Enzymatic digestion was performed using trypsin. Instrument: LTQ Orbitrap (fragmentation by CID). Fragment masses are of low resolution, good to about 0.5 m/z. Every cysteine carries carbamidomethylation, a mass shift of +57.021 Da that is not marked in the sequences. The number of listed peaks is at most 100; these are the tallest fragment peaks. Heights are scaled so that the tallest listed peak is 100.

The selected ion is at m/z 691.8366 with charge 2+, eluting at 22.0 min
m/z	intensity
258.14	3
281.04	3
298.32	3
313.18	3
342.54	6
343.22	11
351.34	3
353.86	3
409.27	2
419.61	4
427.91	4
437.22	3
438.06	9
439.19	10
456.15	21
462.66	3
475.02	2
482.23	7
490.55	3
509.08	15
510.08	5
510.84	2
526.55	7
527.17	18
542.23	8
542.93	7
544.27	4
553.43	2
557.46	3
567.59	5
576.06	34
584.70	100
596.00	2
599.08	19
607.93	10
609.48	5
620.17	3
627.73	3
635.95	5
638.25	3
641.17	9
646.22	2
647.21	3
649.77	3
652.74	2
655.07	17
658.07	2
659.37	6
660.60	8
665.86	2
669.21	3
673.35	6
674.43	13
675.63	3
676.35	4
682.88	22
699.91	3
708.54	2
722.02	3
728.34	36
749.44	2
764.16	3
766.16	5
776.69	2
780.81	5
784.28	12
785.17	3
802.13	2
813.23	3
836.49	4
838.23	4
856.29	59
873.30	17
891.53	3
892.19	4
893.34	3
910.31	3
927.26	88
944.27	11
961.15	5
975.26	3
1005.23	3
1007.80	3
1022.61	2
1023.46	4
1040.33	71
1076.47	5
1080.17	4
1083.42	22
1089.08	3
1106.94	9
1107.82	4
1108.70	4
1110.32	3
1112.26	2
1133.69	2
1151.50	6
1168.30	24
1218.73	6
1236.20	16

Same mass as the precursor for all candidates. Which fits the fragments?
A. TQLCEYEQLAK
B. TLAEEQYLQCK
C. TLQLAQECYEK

Option C, TLQLAQECYEK.

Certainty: secure, 99%
Interpreted peaks: 584.70 (y9 2+) | 927.26 (y7) | 1040.33 (y8) | 856.29 (y6) | 728.34 (y5) | 1168.30 (y9) | 682.88 (parent-H2O 2+) | 456.15 (b4) | 599.08 (y4) | 527.17 (b5) | 655.07 (b6) | 1236.20 (b10) | 509.08 (b5-H2O) | 784.28 (b7) | 944.27 (b8) | 343.22 (b3) | 439.19 (y3 or b4-NH3) | 438.06 (b4-H2O) | 641.17 (y10 2+) | 838.23 (y6-H2O) | 638.25 (b6-NH3) | 785.17 (b7 iso1)